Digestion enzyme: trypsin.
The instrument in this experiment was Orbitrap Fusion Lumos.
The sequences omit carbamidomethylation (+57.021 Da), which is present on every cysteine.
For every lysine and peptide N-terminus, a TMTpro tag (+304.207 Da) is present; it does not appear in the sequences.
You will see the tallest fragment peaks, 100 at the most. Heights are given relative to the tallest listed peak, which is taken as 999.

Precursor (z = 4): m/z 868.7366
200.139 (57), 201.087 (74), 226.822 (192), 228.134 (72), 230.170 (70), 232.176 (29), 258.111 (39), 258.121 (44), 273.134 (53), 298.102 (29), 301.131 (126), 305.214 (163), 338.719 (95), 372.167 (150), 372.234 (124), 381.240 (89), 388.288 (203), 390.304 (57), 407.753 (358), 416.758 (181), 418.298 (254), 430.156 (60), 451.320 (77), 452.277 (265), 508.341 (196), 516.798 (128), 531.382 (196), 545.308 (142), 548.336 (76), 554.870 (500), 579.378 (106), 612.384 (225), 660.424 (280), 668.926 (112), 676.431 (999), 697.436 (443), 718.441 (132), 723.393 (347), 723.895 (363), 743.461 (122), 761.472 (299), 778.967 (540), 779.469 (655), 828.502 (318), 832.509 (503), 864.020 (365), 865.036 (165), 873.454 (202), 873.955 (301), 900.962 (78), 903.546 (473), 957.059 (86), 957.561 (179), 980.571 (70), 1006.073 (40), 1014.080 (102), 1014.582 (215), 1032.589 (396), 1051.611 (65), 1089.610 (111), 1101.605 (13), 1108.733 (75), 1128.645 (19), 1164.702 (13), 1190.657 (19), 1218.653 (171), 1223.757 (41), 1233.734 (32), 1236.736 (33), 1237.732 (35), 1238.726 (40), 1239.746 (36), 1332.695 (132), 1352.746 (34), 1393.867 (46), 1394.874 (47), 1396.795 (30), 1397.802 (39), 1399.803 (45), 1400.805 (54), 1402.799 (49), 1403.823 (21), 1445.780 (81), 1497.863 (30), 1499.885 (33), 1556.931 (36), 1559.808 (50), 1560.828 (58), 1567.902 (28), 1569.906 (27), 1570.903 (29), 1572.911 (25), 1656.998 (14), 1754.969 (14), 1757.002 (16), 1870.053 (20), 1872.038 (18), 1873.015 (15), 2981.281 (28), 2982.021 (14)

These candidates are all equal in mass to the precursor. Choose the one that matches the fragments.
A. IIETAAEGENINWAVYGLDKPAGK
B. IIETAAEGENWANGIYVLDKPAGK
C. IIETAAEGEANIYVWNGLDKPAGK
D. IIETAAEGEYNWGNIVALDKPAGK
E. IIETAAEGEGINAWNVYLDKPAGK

A (IIETAAEGENINWAVYGLDKPAGK). Ion matches (b and y): 29 for A, 20 for B, 21 for C, 19 for D and 20 for E.

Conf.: very strong, 99%
Annotated peaks: 676.43 [y4]; 779.47 [y9^2+i]; 778.97 [y9^2]; 832.51 [b5]; 554.87 [y5^2]; 903.55 [b6]; 697.44 [y8^2]; 1032.59 [b7]; 864.02 [y11^2]; 828.50 [y10^2]; 761.47 [b4]; 660.42 [b3]; 418.30 [b1]; 612.38 [y6^2]; 1014.58 [b7-18]; 508.34 [y2]; 531.38 [b2]; 957.56 [y12^2+i]; 1218.65 [b9]; 305.21 [cleaved tag]; 372.17 [internal-NWA]; 1332.70 [b10]; 718.44 [internal-GLDK]; 301.13 [internal-NW]; 743.46 [b4-18]; 668.93 [y7^2]; 1089.61 [b8]; 579.38 [y3]; 1014.08 [y13^2]; 338.72 [y4^2]; 957.06 [y12^2]; 1445.78 [b11]; 451.32 [y1]; 548.34 [internal-DK]; 1108.73 [y5]; 201.09 [internal-AE]; 228.13 [internal-NI]; 430.16 [internal-EGEN]; 200.14 [internal-NI-28]; 390.30 [a1]; 273.13 [internal-NW-28]; 1394.87 [y8+i]; 1393.87 [y8]; 258.12 [internal-WA]; 1223.76 [y6]; 258.11 [internal-AEG]; 1556.93 [y9]; 1190.66 [a9]